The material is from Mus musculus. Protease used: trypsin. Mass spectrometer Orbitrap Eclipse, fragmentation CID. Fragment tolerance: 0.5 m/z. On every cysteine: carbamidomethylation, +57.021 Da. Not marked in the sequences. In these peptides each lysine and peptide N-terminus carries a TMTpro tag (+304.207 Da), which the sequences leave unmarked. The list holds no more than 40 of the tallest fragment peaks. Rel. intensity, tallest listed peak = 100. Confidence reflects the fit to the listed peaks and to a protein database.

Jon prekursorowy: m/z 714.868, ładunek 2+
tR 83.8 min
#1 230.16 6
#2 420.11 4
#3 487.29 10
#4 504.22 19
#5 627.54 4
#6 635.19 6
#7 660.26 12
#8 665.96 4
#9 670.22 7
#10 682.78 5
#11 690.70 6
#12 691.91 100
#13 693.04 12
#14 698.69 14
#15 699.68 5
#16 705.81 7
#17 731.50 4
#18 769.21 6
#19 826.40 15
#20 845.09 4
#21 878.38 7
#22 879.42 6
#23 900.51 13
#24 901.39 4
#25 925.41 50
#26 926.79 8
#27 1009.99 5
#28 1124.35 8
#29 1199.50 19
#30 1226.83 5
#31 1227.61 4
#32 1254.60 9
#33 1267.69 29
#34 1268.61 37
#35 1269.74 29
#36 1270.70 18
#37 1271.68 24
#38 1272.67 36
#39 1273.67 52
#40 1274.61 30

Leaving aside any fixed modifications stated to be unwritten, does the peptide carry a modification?
Yes, the following: formylation on S1.

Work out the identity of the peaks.
925.41 → b6
504.22 → y4
826.40 → b5
660.26 → y6
487.29 → y4-NH3
1254.60 → b9
878.38 → y8
705.81 → parent-H2O++
670.22 → a3
769.21 → b4
420.11 → b1

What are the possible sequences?
S[Formyl]MFAGVPTMR
Probability: 0.90
Other contenders: none found

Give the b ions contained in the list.
b1, b4, b5, b6 and b9.

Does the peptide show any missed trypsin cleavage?
It has none.

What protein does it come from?
Surfeit locus protein 4 (Surf4, Q64310), residues 140 to 149.

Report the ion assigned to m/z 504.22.
m/z: 504.22 | Ion: y4 | Description: the last 4 residues (PTMR), charge 1+